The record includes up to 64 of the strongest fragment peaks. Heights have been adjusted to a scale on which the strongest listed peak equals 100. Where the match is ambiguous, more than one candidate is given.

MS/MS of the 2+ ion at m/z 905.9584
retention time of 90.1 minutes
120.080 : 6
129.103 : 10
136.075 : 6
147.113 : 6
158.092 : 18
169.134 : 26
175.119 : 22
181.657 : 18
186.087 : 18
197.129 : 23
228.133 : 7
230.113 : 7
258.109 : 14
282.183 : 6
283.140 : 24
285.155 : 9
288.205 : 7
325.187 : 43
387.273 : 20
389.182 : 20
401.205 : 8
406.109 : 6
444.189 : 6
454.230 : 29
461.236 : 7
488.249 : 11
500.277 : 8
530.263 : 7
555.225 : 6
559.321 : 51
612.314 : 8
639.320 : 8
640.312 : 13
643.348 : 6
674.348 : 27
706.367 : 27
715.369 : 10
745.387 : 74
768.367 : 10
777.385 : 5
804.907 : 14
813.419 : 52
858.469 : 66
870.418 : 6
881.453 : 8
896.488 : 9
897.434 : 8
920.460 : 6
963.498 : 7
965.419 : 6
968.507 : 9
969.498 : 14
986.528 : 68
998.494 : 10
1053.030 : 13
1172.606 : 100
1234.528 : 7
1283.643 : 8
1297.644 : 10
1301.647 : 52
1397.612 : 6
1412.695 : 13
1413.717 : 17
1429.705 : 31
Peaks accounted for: 1172.606 = y10, 745.387 = y7, 986.528 = y9, 858.469 = y8, 813.419 = y14²⁺, 1301.647 = y11, 559.321 = y5, 325.187 = int(PVQ), 1429.705 = y12, 454.230 = int(PVQE), 674.348 = y6, 169.134 = int(PV-CO), 283.140 = b3, 197.129 = int(PV), 175.119 = y1, 387.273 = y3, 186.087 = b2, 158.092 = a2, 258.109 = int(QE), 804.907 = y14-NH3²⁺, 969.498 = y9-NH3, 1412.695 = y12-NH3, 640.312 = int(PVQEW), 768.367 = int(PVQEWQ), 968.507 = y9-H2O, 1283.643 = y11-H2O, 288.205 = y2, 228.133 = int(VQ), 230.113 = int(QE-CO), 444.189 = int(QEW)
Proposed peptide: NAPVQEWQLADGDVIR, very strong, 99%
Elemental formula: C79H123N23O26 | Precursor error: +0.7 ppm | Cleavages seen: 13 of 15 | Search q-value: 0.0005 | Protein's organism: Mycobacterium tuberculosis | Observed mass: 1809.902 Da | Termini: one end was not made by the enzyme | Residues whose order the peaks leave open: N1-A2, G12-D13

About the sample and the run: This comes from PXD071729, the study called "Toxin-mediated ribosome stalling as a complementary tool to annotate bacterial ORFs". Organism: Mycobacterium tuberculosis H37Rv. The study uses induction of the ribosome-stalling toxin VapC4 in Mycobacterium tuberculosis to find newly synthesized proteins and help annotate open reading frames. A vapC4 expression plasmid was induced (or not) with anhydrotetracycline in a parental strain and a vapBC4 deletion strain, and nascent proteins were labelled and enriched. Protease for the digest: trypsin. Spectrometer: Orbitrap Eclipse.